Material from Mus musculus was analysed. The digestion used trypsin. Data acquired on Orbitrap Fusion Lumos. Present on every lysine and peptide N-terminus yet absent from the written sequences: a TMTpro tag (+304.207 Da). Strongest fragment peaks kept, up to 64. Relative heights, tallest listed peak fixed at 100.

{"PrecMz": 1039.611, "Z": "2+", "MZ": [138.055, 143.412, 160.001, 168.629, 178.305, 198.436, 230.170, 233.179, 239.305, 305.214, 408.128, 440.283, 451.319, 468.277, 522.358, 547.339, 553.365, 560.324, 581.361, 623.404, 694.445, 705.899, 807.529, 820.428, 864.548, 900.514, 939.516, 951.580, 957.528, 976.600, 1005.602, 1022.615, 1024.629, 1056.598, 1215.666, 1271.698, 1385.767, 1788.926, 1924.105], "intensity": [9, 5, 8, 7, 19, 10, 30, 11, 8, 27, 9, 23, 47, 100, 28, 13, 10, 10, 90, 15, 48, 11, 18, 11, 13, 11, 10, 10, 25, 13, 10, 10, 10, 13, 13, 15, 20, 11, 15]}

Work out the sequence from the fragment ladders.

The 2+ precursor at m/z 1039.611 corresponds to a neutral mass of 2077.207 Da.

y series from the C-terminal end, starting value H2O + H+ (19.018):
y1 451.319: +432.301 = K(+304.21)
y2 522.358: +71.039 = A
y3 623.404: +101.046 = T
y ion 900.514: +277.110 = a gap consistent with N + Y
y ion 957.528: +57.014 = G
y ion 1056.598: +99.070 = V
y ion 1271.698: +215.100 = a gap consistent with N + T, or Q + S
From the last y ion to the whole peptide (MH+): 806.52 = an unassigned stretch

b fragments, read from the N-terminus, starting with one proton (1.007):
b1 468.277: +467.270 = Y with the terminal +304.21
b2 581.361: +113.084 = L/I
b3 694.445: +113.084 = L/I
b4 807.529: +113.084 = L/I
b5 864.548: +57.019 = G
b6 951.580: +87.032 = S
b7 1022.615: +71.035 = A

That gives YLLLGSAVG(277.110 Da)TAK; these steps do not settle the rest. Any L could be I.

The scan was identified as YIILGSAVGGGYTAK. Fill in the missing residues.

277.110 = GGY (calculated 277.106)
Calculated mass 2077.207 Da; observed 2077.207 Da.

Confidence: 0.99
Ion assignments: 451.319 [y1 +K], 522.358 [y2 +A], 623.404 [y3 +T], 900.514 [y6 +GGY], 957.528 [y7 +G], 1056.598 [y8 +V], 1271.698 [y11 +GSA], 468.277 [b1 +Y], 581.361 [b2 +I], 694.445 [b3 +I], 807.529 [b4 +L], 864.548 [b5 +G], 951.580 [b6 +S], 1022.615 [b7 +A], 939.516 [y7-H2O], 440.283 [a1], 553.365 [a2], 305.214 [whole tag]